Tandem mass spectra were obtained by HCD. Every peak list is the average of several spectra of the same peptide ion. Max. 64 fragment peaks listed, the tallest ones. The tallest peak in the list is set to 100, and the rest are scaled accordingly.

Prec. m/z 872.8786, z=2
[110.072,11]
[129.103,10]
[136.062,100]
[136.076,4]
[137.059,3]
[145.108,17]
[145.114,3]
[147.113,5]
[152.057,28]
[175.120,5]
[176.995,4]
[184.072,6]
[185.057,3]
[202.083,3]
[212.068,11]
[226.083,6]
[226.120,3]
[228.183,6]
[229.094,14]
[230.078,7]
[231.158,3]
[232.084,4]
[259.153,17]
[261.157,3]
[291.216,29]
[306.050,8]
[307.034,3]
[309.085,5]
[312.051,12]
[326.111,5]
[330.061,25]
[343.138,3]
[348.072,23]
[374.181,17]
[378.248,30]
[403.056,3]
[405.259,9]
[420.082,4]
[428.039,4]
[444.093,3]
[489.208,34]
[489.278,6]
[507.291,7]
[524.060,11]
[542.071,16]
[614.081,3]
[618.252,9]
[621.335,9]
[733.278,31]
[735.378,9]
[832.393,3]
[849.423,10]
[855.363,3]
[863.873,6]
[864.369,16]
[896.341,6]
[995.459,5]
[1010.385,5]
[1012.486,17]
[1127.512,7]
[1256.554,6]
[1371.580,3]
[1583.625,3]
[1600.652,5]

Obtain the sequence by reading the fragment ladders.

Precursor neutral mass is 1743.743 Da (m/z 872.8786, charge state 2+).

Starting from water plus a proton (19.018), the y series reads from the C-terminus:
y1 291.216: +272.198 = K(+144.10)
y2 378.248: +87.032 = S
y3 507.291: +129.043 = E
y4 621.335: +114.044 = N
y5 735.378: +114.043 = N
y6 849.423: +114.045 = N
y7 1012.486: +163.063 = Y
y8 1127.512: +115.026 = D
y9 1256.554: +129.042 = E
y10 1371.580: +115.026 = D
Remainder from the last y ion to MH+: 373.17 = a gap consistent with D + N, after taking off the terminal +144.10

b ladder as read from the N-terminus, with a proton (1.007) as the base:
b1 259.153: +258.146 = N with the terminal +144.10
b2 374.181: +115.028 = D
b3 489.208: +115.027 = D
b4 618.252: +129.044 = E
b5 733.278: +115.026 = D
b6 896.341: +163.063 = Y
b7 1010.385: +114.044 = N

Peptide match (itraq4)-NDDEDYNNNESK(itraq4); calc. mass 1743.743 Da.

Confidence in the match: very high, 99%
Explained peaks: y1 = 291.216 | y2 = 378.248 | y3 = 507.291 | y4 = 621.335 | y5 = 735.378 | y6 = 849.423 | y7 = 1012.486 | y8 = 1127.512 | y9 = 1256.554 | y10 = 1371.580 | b1 = 259.153 | b2 = 374.181 | b3 = 489.208 | b4 = 618.252 | b5 = 733.278 | b6 = 896.341 | b7 = 1010.385 | y3-H2O = 489.278 | y6-NH3 = 832.393 | y7-NH3 = 995.459 | a1 = 231.158 | p-H2O^2 = 863.873 | p-NH3^2 = 864.369 | internal NN = 229.094 | internal NNN = 343.138 | immonium Y = 136.076 | cleaved tag = 145.108